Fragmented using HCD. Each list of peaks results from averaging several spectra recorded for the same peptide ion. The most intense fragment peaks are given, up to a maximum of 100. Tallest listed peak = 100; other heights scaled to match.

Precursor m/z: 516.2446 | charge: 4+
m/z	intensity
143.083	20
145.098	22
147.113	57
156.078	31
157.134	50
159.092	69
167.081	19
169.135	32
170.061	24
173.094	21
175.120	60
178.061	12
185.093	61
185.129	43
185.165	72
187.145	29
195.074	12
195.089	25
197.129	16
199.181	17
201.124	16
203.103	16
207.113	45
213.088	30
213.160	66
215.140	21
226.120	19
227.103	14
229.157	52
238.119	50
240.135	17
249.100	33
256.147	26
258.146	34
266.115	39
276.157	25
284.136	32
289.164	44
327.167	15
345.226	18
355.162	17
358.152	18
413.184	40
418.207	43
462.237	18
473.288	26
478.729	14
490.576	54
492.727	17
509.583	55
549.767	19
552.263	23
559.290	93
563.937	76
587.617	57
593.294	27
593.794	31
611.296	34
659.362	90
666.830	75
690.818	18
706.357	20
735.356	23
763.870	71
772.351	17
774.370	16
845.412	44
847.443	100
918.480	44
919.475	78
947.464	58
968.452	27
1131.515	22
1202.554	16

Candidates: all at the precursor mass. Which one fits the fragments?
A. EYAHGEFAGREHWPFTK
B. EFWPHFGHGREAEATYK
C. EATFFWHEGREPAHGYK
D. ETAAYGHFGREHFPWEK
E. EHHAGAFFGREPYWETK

D fits best. Matched b and y ions by option: 1 for A, 3 for B, 2 for C, 14 for D and 1 for E.

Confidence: 99%
Matched peaks:
ion	m/z
y1	147.113
y2	276.157
y3	462.237
y4	559.290
y5	706.357
y9++	593.294
y10++	666.830
y11++	735.356
y11+++	490.576
y12++	763.870
y12+++	509.583
y13+++	563.937
y14+++	587.617
y15+++	611.296
y2-H2O	258.146
b2-H2O	213.088
b4-H2O	355.162
a2	203.103
int(YGH)	358.152
int(PWE)	413.184
imm. W	159.092
y9++ M+1	593.794